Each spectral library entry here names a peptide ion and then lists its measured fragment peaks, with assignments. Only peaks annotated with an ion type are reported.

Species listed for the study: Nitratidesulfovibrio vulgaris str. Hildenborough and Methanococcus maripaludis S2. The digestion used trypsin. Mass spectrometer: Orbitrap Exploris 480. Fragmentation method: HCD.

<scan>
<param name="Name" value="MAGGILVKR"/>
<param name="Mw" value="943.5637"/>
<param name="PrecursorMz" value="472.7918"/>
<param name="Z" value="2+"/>
<mz>104.053 158.093 175.091 175.119 186.089 203.086 228.137 258.189 260.107 286.190 299.174 303.215 314.730 317.129 341.221 343.240 371.752 402.219 402.285 407.271 430.216 463.787 464.279 515.369 628.451 685.474 725.470 742.497 796.503 813.533</mz>
<intensity>0.341 0.020 0.406 0.126 0.019 0.198 0.023 0.012 0.041 0.019 0.039 0.048 0.014 0.074 0.013 0.055 0.265 0.062 0.111 0.306 0.024 0.011 0.023 0.341 0.073 0.116 0.031 1.000 0.018 0.576</intensity>
<annotation>"immonium M" "y1-NH3" "a2" "y1" "internal AGG" "b2" "internal GGI" "y4 2+" "b3" "y2-NH3" "internal AGGI" "y2" "y5 2+" "b4" "internal GGIL" "y6 2+" "y7 2+" "a5" "y3" "y8 2+" "b5" "p-H2O 2+" "p-NH3 2+" "y4" "y5" "y6" "y7-NH3" "y7" "y8-NH3" "y8"</annotation>
</scan>
Conf.: 0.99

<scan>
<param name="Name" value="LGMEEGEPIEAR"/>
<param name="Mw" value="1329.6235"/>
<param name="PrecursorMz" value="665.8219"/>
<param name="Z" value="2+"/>
<mz>102.055 104.053 161.075 171.113 175.120 187.072 189.070 233.096 246.157 259.093 261.091 298.105 302.154 316.115 318.113 375.199 390.133 403.203 413.187 431.198 447.155 560.237 568.315 580.767 585.338 714.381 746.304 771.403 882.434 900.446 1011.477 1029.489 1160.531 1199.542 1217.553</mz>
<intensity>0.032 0.463 0.056 0.077 0.105 0.043 0.071 0.071 0.135 0.063 0.139 0.028 0.083 0.034 0.088 0.079 0.053 0.070 0.027 0.078 0.062 0.029 0.026 0.024 1.000 0.126 0.028 0.843 0.090 0.702 0.095 0.522 0.063 0.028 0.239</intensity>
<annotation>"immonium E" "immonium M" "internal GM-CO" "b2" "y1" "internal EG" "internal GM" "internal ME-CO" "y2" "internal EE" "internal ME" "internal EEG-H2O" "b3" "internal EEG" "internal GME" "y3" "internal MEE" "a4" "b4-H2O" "b4" "internal GMEE" "b5" "y5-NH3" "y10 2+" "y5" "y6" "b7" "y7" "y8-H2O" "y8" "y9-H2O" "y9" "y10" "y11-H2O" "y11"</annotation>
</scan>
Conf.: 0.99

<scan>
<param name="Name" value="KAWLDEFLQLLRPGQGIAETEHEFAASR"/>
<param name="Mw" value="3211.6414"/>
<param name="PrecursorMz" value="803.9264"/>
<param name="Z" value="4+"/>
<mz>102.055 110.072 120.081 159.093 175.120 200.140 258.123 386.220 404.226 409.203 499.305 524.247 551.297 614.332 624.289 680.339 757.439 775.074 799.421 799.671 799.919 817.400 824.090 824.428 850.406 867.124 888.131 888.465 890.448 905.460 927.008 928.465 943.165 946.449 983.548 985.509 1005.189 1028.864 1041.551 1047.501 1083.587 1105.582 1162.130 1198.655 1235.667 1247.580 1357.691</mz>
<intensity>0.272 0.765 0.507 0.197 0.231 0.376 0.261 0.281 0.204 0.801 0.203 0.334 0.674 0.205 0.177 0.816 0.258 0.208 0.380 1.000 0.951 0.575 0.218 0.442 0.411 0.269 0.208 0.454 0.215 0.651 0.355 0.321 0.491 0.202 0.223 0.309 0.474 0.320 0.392 0.261 0.194 0.414 0.212 0.323 0.217 0.198 0.416</intensity>
<annotation>"immonium E" "immonium H" "immonium F" "immonium W" "y1" "b2" "internal AW" "b3" "y4" "y7 2+" "b4" "y9 2+" "y5" "b5" "y11 2+" "y6" "b12 2+" "y21 3+" "b21 3+" "p-NH3 4+" "p-NH3 4+ M+1" "y7" "y22 3+" "y22 3+ M+1" "y16 2+" "y23 3+" "b23 3+" "b23 3+ M+1" "b7" "y24 3+" "b16 2+" "y17 2+" "y25 3+" "y8" "b17 2+" "b8-H2O" "y26 3+" "y27 3+" "y19 2+" "y9" "b19 2+" "y20 2+" "y21 2+" "b21 2+" "y22 2+" "y11" "y24 2+"</annotation>
</scan>
Conf.: 0.99

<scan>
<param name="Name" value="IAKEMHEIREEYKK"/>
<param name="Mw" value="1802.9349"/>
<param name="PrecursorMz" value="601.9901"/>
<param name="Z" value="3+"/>
<mz>129.103 130.087 147.113 157.134 185.129 200.141 275.211 438.276 442.269 483.276 540.614 564.293 595.985 596.320 616.330 681.849 683.845 737.365 746.371 765.380 801.911 810.418 829.428 837.426 839.420 845.937 1094.581</mz>
<intensity>1.000 0.167 0.405 0.300 0.300 0.119 0.061 0.154 0.101 0.130 0.381 0.411 0.116 0.138 0.128 0.257 0.086 0.313 0.608 0.091 0.083 0.609 0.224 0.099 0.086 0.618 0.054</intensity>
<annotation>"y1-H2O" "y1-NH3" "y1" "a2" "b2" "internal AK" "y2" "y3" "b4" "y7 2+" "y12 3+" "y13 3+" "p-H2O 3+" "p-NH3 3+" "y9 2+" "y10 2+" "b11 2+" "y11-H2O 2+" "y11 2+" "b12 2+" "y12-NH3 2+" "y12 2+" "b13 2+" "y13-NH3 2+" "b7" "y13 2+" "y8"</annotation>
</scan>
Conf.: 0.99